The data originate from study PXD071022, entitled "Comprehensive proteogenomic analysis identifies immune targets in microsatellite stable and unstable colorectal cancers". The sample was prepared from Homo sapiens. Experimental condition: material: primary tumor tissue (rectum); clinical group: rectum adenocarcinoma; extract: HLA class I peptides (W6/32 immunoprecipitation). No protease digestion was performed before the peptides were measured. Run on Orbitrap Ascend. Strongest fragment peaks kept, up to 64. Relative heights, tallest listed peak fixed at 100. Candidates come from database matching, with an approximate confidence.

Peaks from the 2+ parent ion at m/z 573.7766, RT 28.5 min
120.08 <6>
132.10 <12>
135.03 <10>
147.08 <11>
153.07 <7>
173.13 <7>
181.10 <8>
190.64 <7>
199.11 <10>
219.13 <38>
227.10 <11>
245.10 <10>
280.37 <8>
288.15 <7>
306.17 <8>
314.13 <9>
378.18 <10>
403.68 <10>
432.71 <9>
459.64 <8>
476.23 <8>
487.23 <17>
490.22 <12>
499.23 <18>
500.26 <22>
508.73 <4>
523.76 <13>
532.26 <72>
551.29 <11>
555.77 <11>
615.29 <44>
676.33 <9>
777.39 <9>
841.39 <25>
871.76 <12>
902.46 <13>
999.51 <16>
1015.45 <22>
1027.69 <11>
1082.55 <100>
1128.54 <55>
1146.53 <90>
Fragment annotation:
m/z 132.10: y1 +L
m/z 219.13: y2 +S
m/z 306.17: y3 +S
m/z 532.26: y5 +PE
m/z 902.46: y8 +NKQ
m/z 999.51: y9 +P
m/z 500.26: y9^2+
m/z 245.10: b2 +M(+15.99)P
m/z 487.23: b4 +NK
m/z 615.29: b5 +Q
m/z 841.39: b7 +PE
m/z 1015.45: b9 +SS
m/z 288.15: y3-18
m/z 181.10: b2-64
m/z 551.29: b5-64
m/z 777.39: b7-64
m/z 499.23: b9-18^2+
m/z 199.11: PE-28 internal
m/z 227.10: PE internal
m/z 314.13: PES internal
Suggested sequence: M(+15.99)PNKQPESSL, very high, 99%
Modified residues: oxidation on M1
Chemical formula: C47H79N13O18S
Theoretical neutral mass: 1145.5387 Da
Error: -0.0 ppm
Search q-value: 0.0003
Source protein: Proton-coupled zinc antiporter SLC30A1 (SLC30A1, Q9Y6M5)
Residues: 498-507
Neutral mass: 1145.539 Da
Residues the ladder does not order: N3-K4, P6-E7